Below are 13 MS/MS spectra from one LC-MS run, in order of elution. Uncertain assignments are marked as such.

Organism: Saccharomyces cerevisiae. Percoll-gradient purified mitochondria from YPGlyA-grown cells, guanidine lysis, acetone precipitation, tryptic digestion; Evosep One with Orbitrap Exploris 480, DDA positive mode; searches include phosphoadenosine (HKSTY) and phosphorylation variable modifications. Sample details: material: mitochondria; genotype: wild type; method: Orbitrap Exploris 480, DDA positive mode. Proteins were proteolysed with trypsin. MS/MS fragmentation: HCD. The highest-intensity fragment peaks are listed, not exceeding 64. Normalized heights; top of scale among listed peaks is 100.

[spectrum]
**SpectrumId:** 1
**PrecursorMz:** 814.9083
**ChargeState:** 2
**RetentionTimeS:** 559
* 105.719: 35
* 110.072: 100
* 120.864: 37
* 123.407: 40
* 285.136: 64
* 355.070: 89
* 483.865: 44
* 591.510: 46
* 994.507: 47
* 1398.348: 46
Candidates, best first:
1. HFFTTPHQQQQTK selected as M+1 0.60
2. something unlisted 0.40
Assigned peaks: 994.507 -> y(8), 285.136 -> b(2), 110.072 -> Imm-H

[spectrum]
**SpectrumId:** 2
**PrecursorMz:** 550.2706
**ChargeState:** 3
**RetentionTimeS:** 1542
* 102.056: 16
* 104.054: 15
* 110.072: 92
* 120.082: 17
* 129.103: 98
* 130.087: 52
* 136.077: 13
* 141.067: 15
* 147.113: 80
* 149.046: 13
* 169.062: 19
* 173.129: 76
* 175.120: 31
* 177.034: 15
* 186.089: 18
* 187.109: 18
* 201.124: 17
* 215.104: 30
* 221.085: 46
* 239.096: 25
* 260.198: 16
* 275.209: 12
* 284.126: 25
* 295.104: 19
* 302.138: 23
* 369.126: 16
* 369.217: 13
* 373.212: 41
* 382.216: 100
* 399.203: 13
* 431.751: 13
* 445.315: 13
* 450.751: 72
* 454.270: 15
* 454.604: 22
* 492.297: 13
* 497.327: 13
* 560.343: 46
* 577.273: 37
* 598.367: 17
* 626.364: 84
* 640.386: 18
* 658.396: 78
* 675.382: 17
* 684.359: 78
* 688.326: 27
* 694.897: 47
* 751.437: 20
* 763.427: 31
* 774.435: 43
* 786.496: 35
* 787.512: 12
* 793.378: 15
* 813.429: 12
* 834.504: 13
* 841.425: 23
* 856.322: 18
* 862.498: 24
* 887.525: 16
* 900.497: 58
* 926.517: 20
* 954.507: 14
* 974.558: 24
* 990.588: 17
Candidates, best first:
1. ANENDMSIDVN[+0.9840]GIKK 0.99
Assigned peaks: 147.113 -> y(1), 275.209 -> y(2), 445.315 -> y(4), 560.343 -> y(5), 774.435 -> y(7), 887.525 -> y(8), 974.558 -> y(9), 186.089 -> b(2), 129.103 -> y(1)-H2O, 130.087 -> y(1)-NH3, 169.062 -> b(2)-NH3, 102.056 -> Imm-E, 104.054 -> Imm-M

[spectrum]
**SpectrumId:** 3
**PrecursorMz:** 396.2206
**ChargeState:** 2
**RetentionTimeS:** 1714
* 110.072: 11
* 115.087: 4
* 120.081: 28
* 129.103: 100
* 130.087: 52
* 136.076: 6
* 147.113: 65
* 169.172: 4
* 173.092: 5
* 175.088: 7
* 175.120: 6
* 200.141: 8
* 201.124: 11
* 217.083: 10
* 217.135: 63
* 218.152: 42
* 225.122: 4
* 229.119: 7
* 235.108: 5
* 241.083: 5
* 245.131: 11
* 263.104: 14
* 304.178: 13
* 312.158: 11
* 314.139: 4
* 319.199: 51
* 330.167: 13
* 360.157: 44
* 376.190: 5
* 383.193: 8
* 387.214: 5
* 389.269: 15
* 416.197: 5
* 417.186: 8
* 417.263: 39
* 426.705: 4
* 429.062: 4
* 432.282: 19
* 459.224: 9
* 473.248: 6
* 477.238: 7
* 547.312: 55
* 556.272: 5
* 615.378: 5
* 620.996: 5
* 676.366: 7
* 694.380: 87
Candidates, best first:
1. PFDITAK 0.99
Assigned peaks: 147.113 -> y(1), 218.152 -> y(2), 319.199 -> y(3), 432.282 -> y(4), 547.312 -> y(5), 694.380 -> y(6), 245.131 -> b(2), 360.157 -> b(3), 473.248 -> b(4), 129.103 -> y(1)-H2O, 130.087 -> y(1)-NH3, 200.141 -> y(2)-H2O, 201.124 -> y(2)-NH3, 676.366 -> y(6)-H2O, 217.135 -> a(2), 387.214 -> parent-H2O++, 173.092 -> internal TA, 229.119 -> internal DI, 235.108 -> internal FD-CO, 263.104 -> internal FD, 312.158 -> internal DIT-H2O, 330.167 -> internal DIT, 376.190 -> internal FDI, 477.238 -> internal FDIT, 120.081 -> Imm-F

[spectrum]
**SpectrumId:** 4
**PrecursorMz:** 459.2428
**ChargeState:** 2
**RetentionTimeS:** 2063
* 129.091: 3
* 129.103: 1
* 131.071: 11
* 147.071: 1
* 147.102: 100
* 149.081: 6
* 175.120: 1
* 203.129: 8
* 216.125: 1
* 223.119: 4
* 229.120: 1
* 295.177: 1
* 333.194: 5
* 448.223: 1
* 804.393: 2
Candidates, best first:
1. IDQLN[+0.9840]WK 0.90
Assigned peaks: 333.194 -> y(2), 448.223 -> y(3), 804.393 -> y(6), 229.120 -> b(2), 129.103 -> y(1)-H2O

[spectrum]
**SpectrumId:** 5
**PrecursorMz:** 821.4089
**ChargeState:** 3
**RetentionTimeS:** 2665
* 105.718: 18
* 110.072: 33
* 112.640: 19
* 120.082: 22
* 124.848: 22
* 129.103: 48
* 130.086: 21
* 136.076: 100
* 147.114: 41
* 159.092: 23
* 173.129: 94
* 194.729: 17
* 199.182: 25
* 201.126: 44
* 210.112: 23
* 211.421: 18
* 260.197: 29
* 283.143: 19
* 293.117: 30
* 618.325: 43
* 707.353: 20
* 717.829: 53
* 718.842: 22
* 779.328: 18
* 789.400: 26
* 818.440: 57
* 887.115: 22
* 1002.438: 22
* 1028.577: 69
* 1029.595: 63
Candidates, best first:
1. SLYEQVHHTSHDPISIN[+0.9840]GWIK 0.80
2. something unlisted 0.20
Assigned peaks: 147.114 -> y(1), 260.197 -> y(2), 618.325 -> y(5), 818.440 -> y(7), 1028.577 -> y(9), 201.126 -> b(2), 717.829 -> b(12)++, 129.103 -> y(1)-H2O, 130.086 -> y(1)-NH3, 173.129 -> a(2), 110.072 -> Imm-H, 136.076 -> Imm-Y, 159.092 -> Imm-W

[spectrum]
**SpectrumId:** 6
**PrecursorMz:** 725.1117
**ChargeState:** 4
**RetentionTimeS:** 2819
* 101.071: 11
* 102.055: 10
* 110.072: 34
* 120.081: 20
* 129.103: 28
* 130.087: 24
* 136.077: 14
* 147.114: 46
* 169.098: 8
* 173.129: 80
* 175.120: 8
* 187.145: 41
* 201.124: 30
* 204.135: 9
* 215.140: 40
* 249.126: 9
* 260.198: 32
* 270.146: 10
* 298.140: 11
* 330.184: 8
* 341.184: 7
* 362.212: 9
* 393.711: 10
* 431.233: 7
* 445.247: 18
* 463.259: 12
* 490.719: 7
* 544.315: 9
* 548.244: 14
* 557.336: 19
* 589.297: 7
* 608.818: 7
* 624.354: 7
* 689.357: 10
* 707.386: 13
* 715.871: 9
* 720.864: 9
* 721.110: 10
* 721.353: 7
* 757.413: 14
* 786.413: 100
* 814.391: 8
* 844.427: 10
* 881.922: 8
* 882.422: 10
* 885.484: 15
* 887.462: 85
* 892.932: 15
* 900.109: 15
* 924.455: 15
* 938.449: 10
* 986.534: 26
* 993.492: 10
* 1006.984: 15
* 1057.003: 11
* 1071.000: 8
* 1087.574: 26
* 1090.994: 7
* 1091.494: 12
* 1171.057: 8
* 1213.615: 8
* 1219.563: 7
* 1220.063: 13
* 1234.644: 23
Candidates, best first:
1. SLSAVSQLYQPENHLGLHQAEPAEIK and a calcium ion in place of two protons (+37.947 Da), position not fixed by the fragments 0.40
2. something unlisted 0.60
Assigned peaks: 147.114 -> y(1), 260.198 -> y(2), 557.336 -> y(5), 757.413 -> y(7), 885.484 -> y(8), 201.124 -> b(2), 881.922 -> b(16)++, 938.449 -> b(17)++, 1006.984 -> b(18)++, 1071.000 -> b(19)++, 1171.057 -> b(21)++, 1219.563 -> b(22)++, 129.103 -> y(1)-H2O, 130.087 -> y(1)-NH3, 270.146 -> b(3)-H2O, 341.184 -> b(4)-H2O, 173.129 -> a(2), 720.864 -> parent-NH3++++, 298.140 -> internal AEP, 101.071 -> Imm-Q, 102.055 -> Imm-E, 110.072 -> Imm-H, 136.077 -> Imm-Y, 721.110 -> parent-NH3++++ isotope, 882.422 -> b(16)++ isotope, 1220.063 -> b(22)++ isotope

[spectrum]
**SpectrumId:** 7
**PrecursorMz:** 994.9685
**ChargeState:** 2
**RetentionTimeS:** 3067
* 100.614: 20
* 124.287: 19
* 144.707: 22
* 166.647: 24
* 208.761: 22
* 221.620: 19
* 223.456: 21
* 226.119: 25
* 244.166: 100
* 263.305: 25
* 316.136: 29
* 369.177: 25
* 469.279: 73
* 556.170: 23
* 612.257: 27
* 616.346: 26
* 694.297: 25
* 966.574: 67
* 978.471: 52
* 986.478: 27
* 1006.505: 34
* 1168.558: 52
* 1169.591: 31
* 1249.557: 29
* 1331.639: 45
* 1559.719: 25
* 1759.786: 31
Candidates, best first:
1. MPSLNNYYSSQSFPQPK selected as M+1 0.90
Assigned peaks: 244.166 -> y(2), 469.279 -> y(4), 616.346 -> y(5), 1168.558 -> y(10), 1331.639 -> y(11), 1559.719 -> y(13), 316.136 -> b(3)

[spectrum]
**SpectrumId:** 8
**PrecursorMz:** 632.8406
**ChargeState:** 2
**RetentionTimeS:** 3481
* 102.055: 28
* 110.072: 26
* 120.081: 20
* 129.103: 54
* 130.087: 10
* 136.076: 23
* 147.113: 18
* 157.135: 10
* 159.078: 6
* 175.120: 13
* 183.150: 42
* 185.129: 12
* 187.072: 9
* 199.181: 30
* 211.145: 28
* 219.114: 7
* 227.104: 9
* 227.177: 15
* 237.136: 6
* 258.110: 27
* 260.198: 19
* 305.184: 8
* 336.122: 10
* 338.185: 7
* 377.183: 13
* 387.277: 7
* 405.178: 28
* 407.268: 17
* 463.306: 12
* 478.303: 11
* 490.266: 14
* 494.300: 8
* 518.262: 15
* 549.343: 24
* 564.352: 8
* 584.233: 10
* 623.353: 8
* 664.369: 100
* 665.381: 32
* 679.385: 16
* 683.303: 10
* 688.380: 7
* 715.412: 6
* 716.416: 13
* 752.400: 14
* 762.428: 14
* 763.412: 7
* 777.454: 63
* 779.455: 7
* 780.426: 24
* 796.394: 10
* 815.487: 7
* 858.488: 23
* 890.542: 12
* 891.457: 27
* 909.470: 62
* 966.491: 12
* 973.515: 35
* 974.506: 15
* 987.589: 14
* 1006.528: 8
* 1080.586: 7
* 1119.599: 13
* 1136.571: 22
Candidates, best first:
1. KYN[+0.9840]GIWDVIR 0.90
Assigned peaks: 175.120 -> y(1), 387.277 -> y(3), 688.380 -> y(5), 858.488 -> y(7), 973.515 -> y(8), 1136.571 -> y(9), 136.076 -> Imm-Y

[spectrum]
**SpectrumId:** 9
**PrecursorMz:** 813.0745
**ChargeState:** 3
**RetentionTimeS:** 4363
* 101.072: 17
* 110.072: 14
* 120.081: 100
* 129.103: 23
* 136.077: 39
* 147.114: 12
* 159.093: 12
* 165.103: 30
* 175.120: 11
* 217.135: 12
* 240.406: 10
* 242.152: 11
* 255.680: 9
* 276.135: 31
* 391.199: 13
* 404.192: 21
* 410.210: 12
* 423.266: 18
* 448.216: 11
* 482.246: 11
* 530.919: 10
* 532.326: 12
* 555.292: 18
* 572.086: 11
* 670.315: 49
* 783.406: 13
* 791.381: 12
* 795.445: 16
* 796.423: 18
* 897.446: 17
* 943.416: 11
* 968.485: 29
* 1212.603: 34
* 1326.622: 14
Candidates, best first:
1. FQQIGAGVYFNPFANIN[+0.9840]GHDVK 0.90
Assigned peaks: 147.114 -> y(1), 555.292 -> y(5), 670.315 -> y(6), 783.406 -> y(7), 897.446 -> y(8), 968.485 -> y(9), 1212.603 -> y(11), 1326.622 -> y(12), 276.135 -> b(2), 404.192 -> b(3), 129.103 -> y(1)-H2O, 242.152 -> internal QI, 391.199 -> internal AGVY, 410.210 -> internal VYF, 101.072 -> Imm-Q, 110.072 -> Imm-H, 120.081 -> Imm-F, 136.077 -> Imm-Y

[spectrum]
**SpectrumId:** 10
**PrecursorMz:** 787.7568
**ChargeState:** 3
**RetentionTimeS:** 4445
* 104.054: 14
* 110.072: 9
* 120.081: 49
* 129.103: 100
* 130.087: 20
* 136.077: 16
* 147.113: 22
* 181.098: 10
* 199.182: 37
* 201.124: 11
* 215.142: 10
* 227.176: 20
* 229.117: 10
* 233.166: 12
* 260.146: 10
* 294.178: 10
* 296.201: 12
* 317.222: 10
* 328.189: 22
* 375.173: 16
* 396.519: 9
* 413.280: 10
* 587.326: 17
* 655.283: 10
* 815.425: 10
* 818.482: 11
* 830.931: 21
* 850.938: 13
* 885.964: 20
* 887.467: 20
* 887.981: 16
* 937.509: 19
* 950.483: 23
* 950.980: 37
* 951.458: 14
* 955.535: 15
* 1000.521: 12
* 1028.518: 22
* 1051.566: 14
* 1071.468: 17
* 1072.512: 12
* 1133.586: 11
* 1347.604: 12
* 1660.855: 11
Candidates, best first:
1. MKDLVIFSDELNHASMIVGIK selected as M+1 0.90
Assigned peaks: 147.113 -> y(1), 317.222 -> y(3), 818.482 -> y(8), 955.535 -> y(9), 1660.855 -> y(15), 830.931 -> y(15)++, 887.467 -> y(16)++, 260.146 -> b(2), 375.173 -> b(3), 587.326 -> b(5), 850.938 -> b(15)++, 129.103 -> y(1)-H2O, 130.087 -> y(1)-NH3, 1051.566 -> y(10)-H2O, 328.189 -> internal DLV, 104.054 -> Imm-M, 110.072 -> Imm-H, 120.081 -> Imm-F

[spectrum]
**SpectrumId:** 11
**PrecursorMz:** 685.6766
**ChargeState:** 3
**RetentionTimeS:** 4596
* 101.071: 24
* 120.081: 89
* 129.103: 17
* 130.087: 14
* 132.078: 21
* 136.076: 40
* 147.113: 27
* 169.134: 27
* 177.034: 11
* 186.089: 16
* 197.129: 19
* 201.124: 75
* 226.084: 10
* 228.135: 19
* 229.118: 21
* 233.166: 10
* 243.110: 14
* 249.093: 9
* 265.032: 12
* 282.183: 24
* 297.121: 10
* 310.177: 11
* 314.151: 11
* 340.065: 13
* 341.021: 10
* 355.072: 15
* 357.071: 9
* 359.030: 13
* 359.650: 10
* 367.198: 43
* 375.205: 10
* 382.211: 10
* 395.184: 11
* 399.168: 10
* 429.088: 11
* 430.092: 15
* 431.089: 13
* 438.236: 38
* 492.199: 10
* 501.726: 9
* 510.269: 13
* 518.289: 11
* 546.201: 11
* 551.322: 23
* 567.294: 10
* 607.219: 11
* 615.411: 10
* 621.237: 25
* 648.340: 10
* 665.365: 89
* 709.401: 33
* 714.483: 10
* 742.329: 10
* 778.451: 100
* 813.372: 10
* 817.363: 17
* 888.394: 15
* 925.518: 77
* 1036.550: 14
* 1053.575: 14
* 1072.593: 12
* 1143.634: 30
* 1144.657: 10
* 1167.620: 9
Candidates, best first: not identified

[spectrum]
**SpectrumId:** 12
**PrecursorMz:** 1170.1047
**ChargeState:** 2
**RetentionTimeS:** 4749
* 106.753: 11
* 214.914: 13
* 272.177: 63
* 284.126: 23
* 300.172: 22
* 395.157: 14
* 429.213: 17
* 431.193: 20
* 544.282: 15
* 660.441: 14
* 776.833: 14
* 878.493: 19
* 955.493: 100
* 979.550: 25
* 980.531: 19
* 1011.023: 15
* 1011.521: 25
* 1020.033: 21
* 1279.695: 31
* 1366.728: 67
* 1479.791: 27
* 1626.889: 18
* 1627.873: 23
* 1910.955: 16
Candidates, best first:
1. WIEPGEFLSSNVTSMRPIFK selected as M+1 0.90
Assigned peaks: 878.493 -> y(7), 979.550 -> y(8), 1279.695 -> y(11), 1366.728 -> y(12), 1479.791 -> y(13), 1626.889 -> y(14), 955.493 -> y(17)++, 1020.033 -> y(18)++, 300.172 -> b(2), 429.213 -> b(3), 1011.023 -> y(18)-H2O++, 1011.521 -> y(18)-NH3++, 272.177 -> a(2), 284.126 -> internal EPG, 431.193 -> internal PGEF, 544.282 -> internal PGEFL

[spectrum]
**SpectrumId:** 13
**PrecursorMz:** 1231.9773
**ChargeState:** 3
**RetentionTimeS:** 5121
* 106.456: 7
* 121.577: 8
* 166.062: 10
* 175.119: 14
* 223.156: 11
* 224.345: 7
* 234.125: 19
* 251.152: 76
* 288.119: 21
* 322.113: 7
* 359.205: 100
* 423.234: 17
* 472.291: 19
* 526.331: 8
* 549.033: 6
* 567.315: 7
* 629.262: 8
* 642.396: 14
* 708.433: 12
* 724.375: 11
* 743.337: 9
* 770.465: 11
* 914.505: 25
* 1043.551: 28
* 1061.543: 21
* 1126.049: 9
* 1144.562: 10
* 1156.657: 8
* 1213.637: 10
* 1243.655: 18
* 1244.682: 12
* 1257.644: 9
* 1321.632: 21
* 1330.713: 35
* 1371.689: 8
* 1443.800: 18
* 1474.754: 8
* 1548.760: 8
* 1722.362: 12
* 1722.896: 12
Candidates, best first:
1. LHPLAGLDKGVEYLDLEEEQLSSLEGSQGLIPSR selected as M+1 0.80
2. LHPLAGLDKGVEYLDLEEEQ[+0.9840]LSSLEGSQGLIPSR 0.10
Assigned peaks for the leading candidate: 175.119 -> y(1), 359.205 -> y(3), 472.291 -> y(4), 642.396 -> y(6), 770.465 -> y(7), 914.505 -> y(9), 1043.551 -> y(10), 1243.655 -> y(12), 1330.713 -> y(13), 1443.800 -> y(14), 251.152 -> b(2), 1061.543 -> b(19)++, 223.156 -> a(2), 567.315 -> internal PLAGLD